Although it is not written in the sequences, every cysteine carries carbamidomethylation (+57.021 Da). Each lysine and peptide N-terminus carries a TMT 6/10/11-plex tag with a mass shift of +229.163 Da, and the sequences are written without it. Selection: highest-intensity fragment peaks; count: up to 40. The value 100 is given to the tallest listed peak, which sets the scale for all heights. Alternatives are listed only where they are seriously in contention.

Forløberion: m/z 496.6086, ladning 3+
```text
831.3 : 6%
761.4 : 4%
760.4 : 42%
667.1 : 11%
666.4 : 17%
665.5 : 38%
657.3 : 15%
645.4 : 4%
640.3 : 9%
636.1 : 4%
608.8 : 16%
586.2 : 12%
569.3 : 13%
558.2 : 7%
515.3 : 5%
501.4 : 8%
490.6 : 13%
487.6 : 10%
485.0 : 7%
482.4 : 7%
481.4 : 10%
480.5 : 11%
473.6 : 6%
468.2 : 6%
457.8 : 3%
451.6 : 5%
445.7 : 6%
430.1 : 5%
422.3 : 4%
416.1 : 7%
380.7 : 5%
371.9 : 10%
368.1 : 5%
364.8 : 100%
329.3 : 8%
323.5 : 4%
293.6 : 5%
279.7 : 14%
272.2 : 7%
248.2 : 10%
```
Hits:
#1 ERAAANEQLTR: probable, 90%
Mods: only the fixed ones | Elemental formula: C58[13C]4H107N20[15N]O21 | Calculated monoisotopic mass: 1486.8055 Da | Precursor mass error: -1.0 ppm | Share of listed intensity explained: 53% | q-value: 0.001 | Order taken from the database: E1-R2, N6-R11
Assigned peaks: 293.6 (b3²⁺); 329.3 (b4²⁺); 364.8 (b5²⁺); 380.7 (y6²⁺); 416.1 (y7²⁺); 487.6 (y9²⁺); 490.6 (precursor-H2O³⁺); 515.3 (b2); 569.3 (b3-NH3); 586.2 (b3); 640.3 (b4-NH3); 657.3 (b4 or b10²⁺); 760.4 (y6); 761.4 (y6 isotope); 831.3 (y7)

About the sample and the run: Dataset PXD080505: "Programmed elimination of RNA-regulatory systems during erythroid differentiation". The study covers Homo sapiens and Mus musculus. The sample: material: sorted blood reticulocytes; method: TMT multiplexed, SPS-MS3 with FAIMS; fraction: BPRP fraction 11. The proteins underwent trypsin digestion. Method used for fragmentation: CID. MS2 resolution: low (0.5 m/z tolerance).